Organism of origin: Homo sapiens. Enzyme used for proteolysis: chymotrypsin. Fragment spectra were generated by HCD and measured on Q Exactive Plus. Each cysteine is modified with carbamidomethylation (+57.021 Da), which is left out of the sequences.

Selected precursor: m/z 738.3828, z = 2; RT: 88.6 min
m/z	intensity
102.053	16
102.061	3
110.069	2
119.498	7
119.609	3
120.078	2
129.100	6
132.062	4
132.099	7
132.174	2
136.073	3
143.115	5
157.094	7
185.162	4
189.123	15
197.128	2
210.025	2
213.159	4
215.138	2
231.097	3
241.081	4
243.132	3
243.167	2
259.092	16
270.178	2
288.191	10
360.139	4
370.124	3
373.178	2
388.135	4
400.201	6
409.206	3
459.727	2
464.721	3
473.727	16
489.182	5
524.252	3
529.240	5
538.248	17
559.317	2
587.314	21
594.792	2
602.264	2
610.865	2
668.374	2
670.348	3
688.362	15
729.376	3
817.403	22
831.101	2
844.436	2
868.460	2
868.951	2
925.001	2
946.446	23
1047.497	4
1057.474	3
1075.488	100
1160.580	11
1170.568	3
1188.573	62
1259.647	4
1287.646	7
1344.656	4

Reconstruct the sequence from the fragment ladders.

For precursor m/z 738.3828 and charge 2+: neutral mass 1474.751 Da.

Stepping through the y ions from the C-terminus, beginning from water plus a proton (19.018):
y1 132.099: +113.081 = L/I
y2 189.123: +57.024 = G
y3 288.191: +99.068 = V
Mass difference, last y ion to MH+: 1187.57 = a gap, left open

b series, read from the N-terminus, starting from a proton (1.007):
b? 373.178: +372.171 = tentatively W + W
b? 587.314: +214.136 = a gap that could be L/I + T
b? 688.362: +101.048 = T
b? 817.403: +129.041 = E
b? 946.446: +129.043 = E
b? 1075.488: +129.042 = E
b? 1188.573: +113.085 = L/I
b? 1287.646: +99.073 = V
b? 1344.656: +57.010 = G
From the last b ion to the whole peptide (MH+ - H2O): 113.09 = L/I

These singly charged ions give only part of the sequence: (372.171 Da)(214.136 Da)TEEELVGL. Mass does not tell L from I, so L stands for either.

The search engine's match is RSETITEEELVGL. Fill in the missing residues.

The gap of 372.171 is RSE, calculated 372.176.
The gap of 214.136 is TI, calculated 214.132.
Total: 1474.752 Da calculated, 1474.751 Da from the precursor.

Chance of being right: 99%
Peaks accounted for: 132.10 -> y(1) | 189.12 -> y(2) | 288.19 -> y(3) | 373.18 -> b(3) | 587.31 -> b(5) | 688.36 -> b(6) | 817.40 -> b(7) | 409.21 -> b(7)++ | 946.45 -> b(8) | 473.73 -> b(8)++ | 1075.49 -> b(9) | 538.25 -> b(9)++ | 1188.57 -> b(10) | 594.79 -> b(10)++ | 1287.65 -> b(11) | 1344.66 -> b(12) | 670.35 -> b(6)-H2O | 400.20 -> b(7)-H2O++ | 464.72 -> b(8)-H2O++ | 1057.47 -> b(9)-H2O | 529.24 -> b(9)-H2O++ | 1170.57 -> b(10)-H2O | 559.32 -> a(5) | 1047.50 -> a(9) | 1160.58 -> a(10) | 1259.65 -> a(11) | 729.38 -> prec-H2O++ | 197.13 -> internal TI-H2O | 213.16 -> internal LV | 215.14 -> internal TI | 231.10 -> internal ET | 241.08 -> internal EE-H2O | 243.13 -> internal EL | 259.09 -> internal EE | 360.14 -> internal TEE | 370.12 -> internal EEE-H2O | 388.14 -> internal EEE | 489.18 -> internal TEEE